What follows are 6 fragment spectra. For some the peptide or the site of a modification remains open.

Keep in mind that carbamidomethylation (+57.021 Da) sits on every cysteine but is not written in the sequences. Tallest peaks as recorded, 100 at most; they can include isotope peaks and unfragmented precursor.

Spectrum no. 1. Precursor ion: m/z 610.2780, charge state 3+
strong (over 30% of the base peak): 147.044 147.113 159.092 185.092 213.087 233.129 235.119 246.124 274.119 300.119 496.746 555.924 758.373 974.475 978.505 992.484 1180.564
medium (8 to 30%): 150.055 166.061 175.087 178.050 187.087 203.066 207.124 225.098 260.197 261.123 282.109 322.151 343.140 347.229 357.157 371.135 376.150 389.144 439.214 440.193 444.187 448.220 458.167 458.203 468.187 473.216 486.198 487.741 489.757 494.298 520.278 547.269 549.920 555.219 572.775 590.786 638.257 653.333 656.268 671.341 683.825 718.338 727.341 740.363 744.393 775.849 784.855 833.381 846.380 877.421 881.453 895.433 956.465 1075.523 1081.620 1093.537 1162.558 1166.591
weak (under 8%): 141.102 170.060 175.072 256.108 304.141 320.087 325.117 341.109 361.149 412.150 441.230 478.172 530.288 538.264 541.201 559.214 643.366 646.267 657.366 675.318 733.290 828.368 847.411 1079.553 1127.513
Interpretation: unassigned

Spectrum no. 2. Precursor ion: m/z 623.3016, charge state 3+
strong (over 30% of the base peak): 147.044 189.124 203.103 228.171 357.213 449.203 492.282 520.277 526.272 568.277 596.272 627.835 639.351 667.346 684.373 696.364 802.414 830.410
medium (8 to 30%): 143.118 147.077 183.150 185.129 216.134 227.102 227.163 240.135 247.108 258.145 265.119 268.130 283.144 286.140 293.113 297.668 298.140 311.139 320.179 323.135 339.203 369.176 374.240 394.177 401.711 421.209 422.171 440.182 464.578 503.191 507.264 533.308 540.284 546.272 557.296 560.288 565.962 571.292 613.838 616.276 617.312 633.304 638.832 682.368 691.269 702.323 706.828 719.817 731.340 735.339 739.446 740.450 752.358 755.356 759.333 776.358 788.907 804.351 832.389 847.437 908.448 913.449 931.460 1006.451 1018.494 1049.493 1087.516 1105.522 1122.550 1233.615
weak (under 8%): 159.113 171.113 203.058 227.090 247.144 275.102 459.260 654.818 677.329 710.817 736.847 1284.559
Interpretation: no reliable match

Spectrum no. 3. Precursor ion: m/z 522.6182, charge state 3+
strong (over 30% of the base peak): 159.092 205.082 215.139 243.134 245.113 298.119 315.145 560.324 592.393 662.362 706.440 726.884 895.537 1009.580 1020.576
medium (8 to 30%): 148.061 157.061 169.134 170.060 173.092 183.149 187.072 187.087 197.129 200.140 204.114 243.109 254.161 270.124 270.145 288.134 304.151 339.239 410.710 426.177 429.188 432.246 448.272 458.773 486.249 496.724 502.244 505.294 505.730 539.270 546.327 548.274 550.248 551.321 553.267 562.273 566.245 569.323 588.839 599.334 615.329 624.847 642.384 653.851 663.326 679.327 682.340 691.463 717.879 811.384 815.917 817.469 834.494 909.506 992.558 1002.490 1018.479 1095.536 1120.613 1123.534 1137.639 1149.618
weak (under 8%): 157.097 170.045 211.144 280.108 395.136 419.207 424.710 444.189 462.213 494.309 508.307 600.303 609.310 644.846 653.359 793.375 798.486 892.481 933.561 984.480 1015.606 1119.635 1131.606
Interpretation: no peptide assigned

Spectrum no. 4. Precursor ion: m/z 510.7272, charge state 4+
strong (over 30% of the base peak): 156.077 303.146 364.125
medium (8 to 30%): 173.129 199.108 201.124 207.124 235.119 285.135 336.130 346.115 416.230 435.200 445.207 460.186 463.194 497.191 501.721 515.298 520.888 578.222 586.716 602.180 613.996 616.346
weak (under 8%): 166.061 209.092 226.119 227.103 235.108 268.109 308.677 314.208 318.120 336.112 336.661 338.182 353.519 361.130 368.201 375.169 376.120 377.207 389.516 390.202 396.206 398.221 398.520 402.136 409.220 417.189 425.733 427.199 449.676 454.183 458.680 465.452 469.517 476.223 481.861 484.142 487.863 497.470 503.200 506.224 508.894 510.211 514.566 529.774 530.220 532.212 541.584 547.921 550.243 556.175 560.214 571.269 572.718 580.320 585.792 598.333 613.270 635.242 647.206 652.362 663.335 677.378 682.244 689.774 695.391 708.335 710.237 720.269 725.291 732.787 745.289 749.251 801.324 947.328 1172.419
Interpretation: no confident match

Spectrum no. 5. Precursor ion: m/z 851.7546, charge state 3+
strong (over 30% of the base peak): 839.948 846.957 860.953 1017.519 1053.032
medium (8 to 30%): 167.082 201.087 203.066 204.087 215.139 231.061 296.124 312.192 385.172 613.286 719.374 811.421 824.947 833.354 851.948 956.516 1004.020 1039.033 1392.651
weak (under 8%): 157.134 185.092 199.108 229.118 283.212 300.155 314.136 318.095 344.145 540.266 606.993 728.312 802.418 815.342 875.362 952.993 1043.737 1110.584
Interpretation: unidentified

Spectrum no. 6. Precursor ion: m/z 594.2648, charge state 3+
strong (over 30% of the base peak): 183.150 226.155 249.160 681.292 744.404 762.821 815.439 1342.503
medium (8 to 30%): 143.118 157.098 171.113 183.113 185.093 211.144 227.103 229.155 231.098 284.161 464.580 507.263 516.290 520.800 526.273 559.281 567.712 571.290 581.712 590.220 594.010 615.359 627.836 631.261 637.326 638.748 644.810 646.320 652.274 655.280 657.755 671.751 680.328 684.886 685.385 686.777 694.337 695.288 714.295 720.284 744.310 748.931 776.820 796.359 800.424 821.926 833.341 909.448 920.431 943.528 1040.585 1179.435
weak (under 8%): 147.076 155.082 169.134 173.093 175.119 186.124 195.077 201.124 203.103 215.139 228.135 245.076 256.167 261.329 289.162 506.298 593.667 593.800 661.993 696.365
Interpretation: unassigned

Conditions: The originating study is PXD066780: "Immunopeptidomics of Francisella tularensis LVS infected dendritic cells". The study identifies MHC class II peptides from Francisella tularensis presented by mouse bone marrow-derived dendritic cells infected with the LVS strain or its dsbA deletion mutant, with lipopolysaccharide-stimulated uninfected cells as controls. It also compares the proteomes of in vitro cultured LVS and LVS dsbA mutant bacteria by label-free quantitation. Sample preparation did not include digestion with a protease. The instrument in this experiment was Q Exactive.